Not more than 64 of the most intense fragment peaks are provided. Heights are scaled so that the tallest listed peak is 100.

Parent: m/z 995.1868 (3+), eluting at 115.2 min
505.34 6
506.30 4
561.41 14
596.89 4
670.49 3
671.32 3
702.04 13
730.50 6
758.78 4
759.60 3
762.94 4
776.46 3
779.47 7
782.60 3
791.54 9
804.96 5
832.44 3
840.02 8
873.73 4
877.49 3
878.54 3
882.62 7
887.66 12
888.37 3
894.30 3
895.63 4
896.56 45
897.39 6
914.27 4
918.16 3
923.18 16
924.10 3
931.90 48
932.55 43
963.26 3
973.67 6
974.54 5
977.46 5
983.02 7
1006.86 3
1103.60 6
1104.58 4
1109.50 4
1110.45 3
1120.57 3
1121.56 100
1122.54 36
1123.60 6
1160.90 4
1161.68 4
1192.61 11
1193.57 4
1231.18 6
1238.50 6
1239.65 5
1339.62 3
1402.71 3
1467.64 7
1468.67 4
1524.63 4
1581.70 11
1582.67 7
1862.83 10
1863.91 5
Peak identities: 505.34 y2; 561.41 y8^2; 596.89 y9^2; 702.04 y11^2; 730.50 y12^2; 758.78 y13^2; 762.94 b12^2; 776.46 y5; 779.47 b5; 791.54 b13^2; 840.02 b14^2; 877.49 y6; 887.66 b15-H2O^2; 894.30 b6; 896.56 b15^2; 923.18 b16-H2O^2; 931.90 b16^2; 1109.50 b8; 1110.45 b8+i; 1121.56 y8; 1122.54 y8+i; 1192.61 y9; 1193.57 y9+i; 1238.50 b9; 1339.62 b10; 1402.71 y11; 1467.64 b11; 1468.67 b11+i; 1524.63 b12; 1581.70 b13; 1582.67 b13+i; 1862.83 b16; 1863.91 b16+i
Suggested sequence: [TMT6plex]-YLSSVS[Formyl]SQETQGGPLAPM[Oxidation]TGTIEK[TMT6plex] 55% or [TMT6plex]-YLSSVSS[Formyl]QETQGGPLAPM[Oxidation]TGTIEK[TMT6plex] 15% or [TMT6plex]-YLS[Formyl]SVSSQETQGGPLAPM[Oxidation]TGTIEK[TMT6plex] 10% or [TMT6plex]-YLSS[Formyl]VSSQETQGGPLAPM[Oxidation]TGTIEK[TMT6plex] 10%
Measured neutral mass: 2982.539 Da

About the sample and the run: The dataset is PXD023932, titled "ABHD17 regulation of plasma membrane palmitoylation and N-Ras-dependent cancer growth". The sample under study is from Homo sapiens. Conditions of this sample: strain: OCI-AML3; material: cells. The peptides come from proteins digested with trypsin. Fragmentation by CID. The fragment scans are low resolution (about ±0.5 m/z).